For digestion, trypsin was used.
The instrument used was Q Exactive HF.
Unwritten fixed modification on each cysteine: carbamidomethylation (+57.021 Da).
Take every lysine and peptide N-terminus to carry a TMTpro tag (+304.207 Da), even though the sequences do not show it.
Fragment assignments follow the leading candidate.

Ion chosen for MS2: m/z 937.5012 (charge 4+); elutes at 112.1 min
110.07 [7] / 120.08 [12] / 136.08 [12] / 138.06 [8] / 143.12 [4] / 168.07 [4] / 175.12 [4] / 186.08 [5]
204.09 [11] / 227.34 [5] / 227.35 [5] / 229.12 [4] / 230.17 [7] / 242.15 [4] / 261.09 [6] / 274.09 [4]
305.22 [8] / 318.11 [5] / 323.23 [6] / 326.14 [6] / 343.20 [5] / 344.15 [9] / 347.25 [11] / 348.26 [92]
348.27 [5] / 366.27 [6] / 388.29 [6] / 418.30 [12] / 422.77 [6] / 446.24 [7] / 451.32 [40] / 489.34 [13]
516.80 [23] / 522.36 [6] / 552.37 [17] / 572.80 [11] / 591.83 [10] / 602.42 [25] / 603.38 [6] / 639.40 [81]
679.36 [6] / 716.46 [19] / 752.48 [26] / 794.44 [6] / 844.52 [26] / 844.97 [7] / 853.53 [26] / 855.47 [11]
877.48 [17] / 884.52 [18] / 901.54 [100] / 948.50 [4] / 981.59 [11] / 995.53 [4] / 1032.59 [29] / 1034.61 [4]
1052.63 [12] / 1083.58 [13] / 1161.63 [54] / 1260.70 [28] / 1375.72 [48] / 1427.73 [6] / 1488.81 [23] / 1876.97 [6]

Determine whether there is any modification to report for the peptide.
Modifications to report: none.

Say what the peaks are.
136.08 [imm(Y)], 229.12 [internal EV], 242.15 [internal GLA], 261.09 [internal ME], 305.22 [whole tag], 318.11 [internal GME], 326.14 [internal EVD-H2O], 343.20 [internal QTI], 344.15 [internal EVD], 418.30 [b1], 451.32 [y1], 489.34 [b2], 552.37 [y2], 602.42 [b3], 639.40 [y3], 679.36 [y9-H2O++], 716.46 [b4], 752.48 [y4], 844.52 [b5], 853.53 [y5], 884.52 [b6-NH3], 901.54 [b6], 981.59 [y6], 1032.59 [b7], 1052.63 [y7], 1161.63 [b8], 1260.70 [b9], 1375.72 [b10], 1488.81 [b11]

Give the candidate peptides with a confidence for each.
LAINQGMEVDLVTGLAIEEACYAQTISTK
Confidence in the match: near certain
Other contenders: nothing close

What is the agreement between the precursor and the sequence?
By calculation the m/z is 937.5015, which means an error of -0.3 ppm.